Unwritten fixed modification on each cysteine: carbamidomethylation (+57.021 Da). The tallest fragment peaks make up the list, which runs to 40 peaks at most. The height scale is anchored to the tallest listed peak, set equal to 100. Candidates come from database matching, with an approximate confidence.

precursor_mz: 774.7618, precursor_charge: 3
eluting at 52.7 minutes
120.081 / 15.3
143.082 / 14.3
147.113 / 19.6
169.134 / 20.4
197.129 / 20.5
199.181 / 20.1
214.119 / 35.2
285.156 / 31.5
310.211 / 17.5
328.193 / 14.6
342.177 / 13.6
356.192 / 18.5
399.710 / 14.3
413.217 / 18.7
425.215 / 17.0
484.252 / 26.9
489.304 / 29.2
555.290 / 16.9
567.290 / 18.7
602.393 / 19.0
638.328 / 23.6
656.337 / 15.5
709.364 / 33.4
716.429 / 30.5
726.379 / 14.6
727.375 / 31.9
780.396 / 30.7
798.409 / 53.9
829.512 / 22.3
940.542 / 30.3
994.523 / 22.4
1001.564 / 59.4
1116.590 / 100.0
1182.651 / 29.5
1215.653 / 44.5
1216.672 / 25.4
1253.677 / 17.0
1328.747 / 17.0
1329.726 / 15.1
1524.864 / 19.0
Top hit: AAAAAGAATAAPVLVDGDLNLGSVVK
Match confidence: 99%
Modified residues: none
Molecular formula: C101H172N28O34
Explained intensity: 76%
Source protein: Cartilage acidic protein 1 (CRTAC1, Q9NQ79)
Precursor neutral mass: 2321.264 Da
Explained peaks: 143.082 -> b2 | 147.113 -> y1 | 169.134 -> int(PV-CO) | 197.129 -> int(PV) | 214.119 -> b3 | 285.156 -> b4 | 310.211 -> int(PVL) | 356.192 -> b5 | 413.217 -> b6 | 484.252 -> b7 | 489.304 -> y5 | 555.290 -> b8 | 602.393 -> y6 | 638.328 -> b9-H2O | 656.337 -> b9 | 709.364 -> b10-H2O | 716.429 -> y7 | 727.375 -> b10 | 780.396 -> b11-H2O | 798.409 -> b11 | 829.512 -> y8 | 994.523 -> b13 | 1001.564 -> y10 | 1116.590 -> y11 | 1215.653 -> y12 | 1328.747 -> y13 | 1524.864 -> y15

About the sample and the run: The sample analysed here came from Homo sapiens. Tandem mass spectra were obtained by HCD.